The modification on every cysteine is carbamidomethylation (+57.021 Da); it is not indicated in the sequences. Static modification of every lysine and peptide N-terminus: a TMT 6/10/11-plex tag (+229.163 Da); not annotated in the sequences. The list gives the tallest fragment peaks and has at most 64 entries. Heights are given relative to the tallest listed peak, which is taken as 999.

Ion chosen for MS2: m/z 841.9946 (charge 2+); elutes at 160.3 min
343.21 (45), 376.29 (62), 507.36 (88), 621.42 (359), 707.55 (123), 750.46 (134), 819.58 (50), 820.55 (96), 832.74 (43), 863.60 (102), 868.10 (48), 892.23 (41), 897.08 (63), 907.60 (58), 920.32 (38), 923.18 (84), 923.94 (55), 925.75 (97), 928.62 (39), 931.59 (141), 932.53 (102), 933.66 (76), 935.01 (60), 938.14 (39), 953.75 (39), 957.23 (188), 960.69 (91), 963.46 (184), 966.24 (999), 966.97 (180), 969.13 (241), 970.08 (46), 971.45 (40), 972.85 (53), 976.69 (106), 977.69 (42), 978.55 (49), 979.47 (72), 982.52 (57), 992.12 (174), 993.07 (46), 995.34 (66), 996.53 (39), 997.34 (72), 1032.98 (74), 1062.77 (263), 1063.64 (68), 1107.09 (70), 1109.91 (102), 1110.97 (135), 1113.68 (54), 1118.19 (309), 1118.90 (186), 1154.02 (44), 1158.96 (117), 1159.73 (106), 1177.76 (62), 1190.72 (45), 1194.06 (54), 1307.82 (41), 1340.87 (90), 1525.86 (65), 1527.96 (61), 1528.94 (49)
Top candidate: LYDEIISLMK
Chance of being right: 0.99
Modifications: only the fixed ones | Calculated mass: 1681.9730 Da | Precursor mass error: +1.0 ppm | Explained intensity: 25% | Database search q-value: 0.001 | Protein match: Lysosomal acid lipase/cholesteryl ester hydrolase (Lipa, Q9Z0M5) | Position in protein: 385-394
Annotation:
621.42: b(3)
1062.77: y(7)
750.46: b(4)
707.55: y(4)
976.69: b(6)
863.60: b(5)
820.55: y(5)
1340.87: y(9)
507.36: y(2)
1063.64: b(7)
376.29: y(1)
1177.76: y(8)
343.21: b(1)
977.69: b(6) 13C
1307.82: b(9)

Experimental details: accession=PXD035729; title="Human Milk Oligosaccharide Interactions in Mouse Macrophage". Material from Mus musculus was analysed. Recorded for this sample: strain: RAW 264.7; material: macrophage cells; extract: streptavidin enrichment of probe-crosslinked proteins. Peptides were generated by digestion with trypsin. Fragmented by CID. Low-resolution MS/MS; allow 0.5 m/z on fragment masses.